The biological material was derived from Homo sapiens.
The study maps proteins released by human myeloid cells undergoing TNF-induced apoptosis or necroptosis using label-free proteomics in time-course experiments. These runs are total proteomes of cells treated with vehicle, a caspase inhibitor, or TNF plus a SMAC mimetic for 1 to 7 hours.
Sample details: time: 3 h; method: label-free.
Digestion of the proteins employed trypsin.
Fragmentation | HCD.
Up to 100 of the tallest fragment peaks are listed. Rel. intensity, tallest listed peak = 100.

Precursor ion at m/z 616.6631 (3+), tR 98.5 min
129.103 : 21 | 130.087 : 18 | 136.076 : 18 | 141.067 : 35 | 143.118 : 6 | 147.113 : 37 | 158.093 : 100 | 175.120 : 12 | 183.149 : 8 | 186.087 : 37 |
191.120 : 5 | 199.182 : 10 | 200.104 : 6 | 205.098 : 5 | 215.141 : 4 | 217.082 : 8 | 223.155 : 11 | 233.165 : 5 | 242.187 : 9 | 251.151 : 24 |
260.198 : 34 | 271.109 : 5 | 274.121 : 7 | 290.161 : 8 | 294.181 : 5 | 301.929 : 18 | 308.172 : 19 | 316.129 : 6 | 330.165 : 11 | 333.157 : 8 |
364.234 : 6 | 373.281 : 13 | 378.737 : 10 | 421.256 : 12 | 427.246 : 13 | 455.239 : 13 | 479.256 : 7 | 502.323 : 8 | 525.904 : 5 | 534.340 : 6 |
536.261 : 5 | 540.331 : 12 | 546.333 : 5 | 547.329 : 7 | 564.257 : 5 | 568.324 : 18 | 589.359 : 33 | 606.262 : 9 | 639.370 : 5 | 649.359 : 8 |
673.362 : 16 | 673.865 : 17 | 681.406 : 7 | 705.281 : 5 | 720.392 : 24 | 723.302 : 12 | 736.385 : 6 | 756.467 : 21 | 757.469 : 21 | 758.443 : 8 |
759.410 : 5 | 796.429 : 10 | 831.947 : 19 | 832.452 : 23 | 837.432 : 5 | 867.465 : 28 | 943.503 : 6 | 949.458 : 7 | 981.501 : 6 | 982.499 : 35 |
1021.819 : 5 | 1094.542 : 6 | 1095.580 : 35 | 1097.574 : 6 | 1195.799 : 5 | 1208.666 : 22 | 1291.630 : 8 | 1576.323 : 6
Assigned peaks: {"147.113": "y1 +K", "260.198": "y2 +L", "373.281": "y3 +I", "502.323": "y4 +E", "589.359": "y5 +S", "720.392": "y6 +M", "867.465": "y7 +F", "982.499": "y8 +D", "1095.580": "y9 +I", "1208.666": "y10 +L", "673.362": "y11 2+ +H", "831.947": "y14 2+ +FGL", "186.087": "b2 +NA", "333.157": "b3 +F", "981.501": "b9", "129.103": "y1-H2O", "130.087": "y1-NH3", "242.187": "y2-H2O", "316.129": "b3-NH3", "736.385": "b7-NH3", "158.093": "a2", "205.098": "int(FG)", "217.082": "int(SE)", "223.155": "int(LH-CO)", "251.151": "int(LH)", "308.172": "int(GLH)", "330.165": "int(SEI)", "364.234": "int(LHL)", "421.256": "int(GLHL)", "455.239": "int(FGLH)", "673.865": "y11 2+ isotope", "832.452": "y14 2+ isotope"}
First choice: NAFGLHLIDFMSEILK [almost certain]
Mods: none
Chemical formula: C86H134N20O23S
Calculated mass: 1846.9651 Da
Backbone bonds with an ion: 13 of 15
Neutral mass: 1846.967 Da
Order not fixed by the main ion series: N1-A2, G4-L5